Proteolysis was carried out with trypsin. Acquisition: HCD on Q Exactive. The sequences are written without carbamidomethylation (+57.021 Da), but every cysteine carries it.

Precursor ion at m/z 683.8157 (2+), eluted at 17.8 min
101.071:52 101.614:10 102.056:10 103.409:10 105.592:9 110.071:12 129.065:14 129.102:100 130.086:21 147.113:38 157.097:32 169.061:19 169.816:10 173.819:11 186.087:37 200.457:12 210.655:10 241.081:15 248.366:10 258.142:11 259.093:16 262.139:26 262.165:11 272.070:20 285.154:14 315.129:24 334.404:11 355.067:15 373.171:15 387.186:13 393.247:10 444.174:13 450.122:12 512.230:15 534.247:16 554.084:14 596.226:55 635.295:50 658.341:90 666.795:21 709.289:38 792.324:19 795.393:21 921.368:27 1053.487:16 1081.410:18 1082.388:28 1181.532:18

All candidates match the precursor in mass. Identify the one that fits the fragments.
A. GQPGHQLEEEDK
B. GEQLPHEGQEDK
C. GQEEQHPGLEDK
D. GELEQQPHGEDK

C
The b and y ions that match come to 4 for A, 3 for B, 9 for C and 3 for D.

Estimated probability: 99%
Assignments:
| m/z | ion |
|---|---|
| 147.113 | y1 +K |
| 262.139 | y2 +D |
| 658.341 | y6 |
| 795.393 | y7 +H |
| 1181.532 | y10 +EEQ |
| 186.087 | b2 +GQ |
| 315.129 | b3 +E |
| 444.174 | b4 +E |
| 709.289 | b6 +QH |
| 129.102 | y1-H2O |
| 130.086 | y1-NH3 |
| 373.171 | y3-H2O |
| 169.061 | b2-NH3 |
| 101.071 | Imm-Q |
| 102.056 | Imm-E |
| 110.071 | Imm-H |